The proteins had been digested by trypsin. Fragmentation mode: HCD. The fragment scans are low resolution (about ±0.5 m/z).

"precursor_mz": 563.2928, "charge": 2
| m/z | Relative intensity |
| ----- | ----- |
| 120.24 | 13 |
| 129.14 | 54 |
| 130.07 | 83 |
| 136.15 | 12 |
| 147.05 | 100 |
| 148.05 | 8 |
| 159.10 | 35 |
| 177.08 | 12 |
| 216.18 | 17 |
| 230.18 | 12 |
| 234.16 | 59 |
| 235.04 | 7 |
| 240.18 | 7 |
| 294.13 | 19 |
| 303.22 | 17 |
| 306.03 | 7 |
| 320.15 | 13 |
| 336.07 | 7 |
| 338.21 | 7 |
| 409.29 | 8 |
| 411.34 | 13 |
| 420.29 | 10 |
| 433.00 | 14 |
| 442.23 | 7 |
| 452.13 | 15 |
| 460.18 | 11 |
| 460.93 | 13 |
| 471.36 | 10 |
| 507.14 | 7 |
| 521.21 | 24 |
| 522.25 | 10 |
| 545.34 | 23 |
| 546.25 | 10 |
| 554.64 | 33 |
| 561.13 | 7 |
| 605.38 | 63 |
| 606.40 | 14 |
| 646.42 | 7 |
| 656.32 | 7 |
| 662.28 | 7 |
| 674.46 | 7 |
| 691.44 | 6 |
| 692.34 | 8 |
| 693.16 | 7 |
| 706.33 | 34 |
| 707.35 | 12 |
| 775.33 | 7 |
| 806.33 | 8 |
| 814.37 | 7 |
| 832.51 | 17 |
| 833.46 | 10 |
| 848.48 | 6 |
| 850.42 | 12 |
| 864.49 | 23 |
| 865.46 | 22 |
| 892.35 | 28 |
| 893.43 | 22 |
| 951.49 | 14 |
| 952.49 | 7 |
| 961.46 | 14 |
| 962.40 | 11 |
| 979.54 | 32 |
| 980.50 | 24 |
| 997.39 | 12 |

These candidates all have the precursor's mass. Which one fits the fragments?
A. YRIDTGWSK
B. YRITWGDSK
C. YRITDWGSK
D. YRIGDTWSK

Answer D: YRIGDTWSK.

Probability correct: 90%
Ion assignments: 129.14 = y(1)-H2O, 130.07 = y(1)-NH3, 147.05 = y(1), 159.10 = imm(W), 216.18 = y(2)-H2O, 234.16 = y(2), 303.22 = b(2)-NH3 or b(5) 2+, 320.15 = b(2), 338.21 = y(6)-H2O 2+, 420.29 = y(3), 433.00 = b(3), 521.21 = y(4), 522.25 = y(4) M+1, 554.64 = p-H2O 2+, 605.38 = b(5), 606.40 = b(5) M+1, 706.33 = b(6), 707.35 = b(6) M+1, 806.33 = y(7), 892.35 = b(7), 961.46 = b(8)-H2O, 979.54 = b(8), 980.50 = b(8) M+1